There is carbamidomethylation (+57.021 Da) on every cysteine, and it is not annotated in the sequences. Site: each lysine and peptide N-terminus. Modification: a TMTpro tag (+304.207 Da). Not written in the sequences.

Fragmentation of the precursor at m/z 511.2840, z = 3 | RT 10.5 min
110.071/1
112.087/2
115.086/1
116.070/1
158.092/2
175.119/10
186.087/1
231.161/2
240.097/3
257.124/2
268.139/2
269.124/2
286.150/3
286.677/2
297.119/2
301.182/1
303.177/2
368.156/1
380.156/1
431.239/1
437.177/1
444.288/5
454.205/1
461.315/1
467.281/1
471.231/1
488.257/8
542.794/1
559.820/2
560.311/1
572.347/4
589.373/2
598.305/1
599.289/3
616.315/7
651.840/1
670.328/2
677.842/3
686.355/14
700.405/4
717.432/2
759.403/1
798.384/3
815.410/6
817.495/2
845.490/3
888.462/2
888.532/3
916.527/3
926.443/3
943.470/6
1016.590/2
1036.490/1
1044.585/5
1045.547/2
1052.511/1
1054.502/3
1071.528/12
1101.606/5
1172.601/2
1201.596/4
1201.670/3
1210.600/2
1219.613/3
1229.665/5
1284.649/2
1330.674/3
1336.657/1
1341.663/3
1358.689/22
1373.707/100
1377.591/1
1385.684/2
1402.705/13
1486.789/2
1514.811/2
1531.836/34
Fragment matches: y(1)+ (175.119), y(2)+ (303.177), y(3)+ (431.239), y(4)+ (488.257), y(5)+ (616.315), y(7)+ (815.410), y(8)+ (943.470), y(9)+ (1071.528), b(1)+ (461.315), b(1)++ (231.161), b(2)+ (589.373), b(3)+ (717.432), b(4)+ (845.490), b(5)+ (916.527), b(6)+ (1044.585), b(7)+ (1101.606), b(8)+ (1229.665), y(1)-NH3+ (158.092), y(2)-NH3+ (286.150), y(4)-NH3+ (471.231), y(5)-NH3+ (599.289), y(6)-NH3+ (670.328), y(7)-NH3+ (798.384), y(8)-NH3+ (926.443), y(9)-NH3+ (1054.502), b(2)-NH3+ (572.347), b(2)-NH3++ (286.677), b(3)-NH3+ (700.405), b(7)-NH3++ (542.794), a(4)+ (817.495), a(5)+ (888.532), a(6)+ (1016.590), a(8)+ (1201.670), precursor+ (1531.836), internal AQG (257.124), immonium R-NH3 (112.087)
Potential peptides:
1) RQQQAQGQQR: high, 99%
Elemental formula: C55[13C]7H107N23[15N]2O20 | Error: +0.1 ppm | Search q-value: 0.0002 | Organism: Mus musculus | Observed mass: 1530.830 Da

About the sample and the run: The material is from Mus musculus. The sample: material: chondrocytes; extract: total protein (unenriched); fraction: 03. Protease: trypsin. Instrument: Orbitrap Fusion Lumos.